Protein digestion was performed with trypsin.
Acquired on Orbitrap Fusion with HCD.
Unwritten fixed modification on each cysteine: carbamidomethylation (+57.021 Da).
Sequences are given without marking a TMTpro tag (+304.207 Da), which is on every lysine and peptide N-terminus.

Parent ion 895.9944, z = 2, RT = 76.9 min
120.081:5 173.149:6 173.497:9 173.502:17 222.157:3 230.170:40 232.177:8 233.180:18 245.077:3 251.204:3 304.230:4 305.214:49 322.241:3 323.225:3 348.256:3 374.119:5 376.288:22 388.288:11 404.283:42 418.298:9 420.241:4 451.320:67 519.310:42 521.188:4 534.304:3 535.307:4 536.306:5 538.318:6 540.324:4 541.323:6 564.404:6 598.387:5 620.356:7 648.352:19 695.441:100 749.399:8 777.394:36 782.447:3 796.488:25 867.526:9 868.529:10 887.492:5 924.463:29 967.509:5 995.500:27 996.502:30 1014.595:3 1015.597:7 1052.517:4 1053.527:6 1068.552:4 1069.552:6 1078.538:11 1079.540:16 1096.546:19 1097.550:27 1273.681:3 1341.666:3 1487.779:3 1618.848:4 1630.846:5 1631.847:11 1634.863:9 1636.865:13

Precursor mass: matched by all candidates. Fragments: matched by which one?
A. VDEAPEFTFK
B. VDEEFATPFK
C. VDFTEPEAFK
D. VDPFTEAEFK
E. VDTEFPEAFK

VDEEFATPFK, candidate B. Matches among the b and y ions: 5 for A, 13 for B, 4 for C, 4 for D and 6 for E.

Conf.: confident, 99%
Peak labels:
451.320	y1
598.387	y2
695.441	y3
796.488	y4
867.526	y5
1014.595	y6
404.283	b1
519.310	b2
648.352	b3
777.394	b4
924.463	b5
995.500	b6
1096.546	b7
1078.538	b7-H2O
376.288	a1
620.356	a3
749.399	a4
967.509	a6
1068.552	a7
245.077	DE internal
374.119	DEE internal
521.188	DEEF internal
120.081	imm. F
305.214	whole tag
868.529	y5 isotope
996.502	b6 isotope